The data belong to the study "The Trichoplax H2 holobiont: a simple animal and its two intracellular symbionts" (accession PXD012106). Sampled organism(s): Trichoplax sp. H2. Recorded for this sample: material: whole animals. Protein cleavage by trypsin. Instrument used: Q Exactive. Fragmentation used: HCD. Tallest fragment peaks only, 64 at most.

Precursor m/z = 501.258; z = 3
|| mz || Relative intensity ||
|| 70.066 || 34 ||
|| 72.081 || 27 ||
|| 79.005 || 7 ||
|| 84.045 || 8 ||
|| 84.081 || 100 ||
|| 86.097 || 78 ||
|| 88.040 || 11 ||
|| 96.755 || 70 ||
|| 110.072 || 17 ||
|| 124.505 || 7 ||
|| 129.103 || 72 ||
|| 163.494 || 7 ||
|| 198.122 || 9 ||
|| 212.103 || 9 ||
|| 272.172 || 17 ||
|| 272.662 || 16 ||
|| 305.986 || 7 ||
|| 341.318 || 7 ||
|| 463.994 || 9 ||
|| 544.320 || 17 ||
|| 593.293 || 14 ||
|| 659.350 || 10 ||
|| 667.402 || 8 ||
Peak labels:
  272.172 y2 +PR
  544.320 y5 +SGK
  272.662 y5^2
  659.350 y6 +D
  593.293 y11^2
  198.122 b2-18
  70.066 immonium P
  84.081 immonium K-17
  86.097 immonium L/I
  88.040 immonium D
Best match: KSTPNSIDDSGKPR
Certainty: 90%
PTMs: none; Calculated monoisotopic mass: 1500.7532 Da; Bond coverage: 4 of 13; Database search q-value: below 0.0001; Observed mass: 1500.752 Da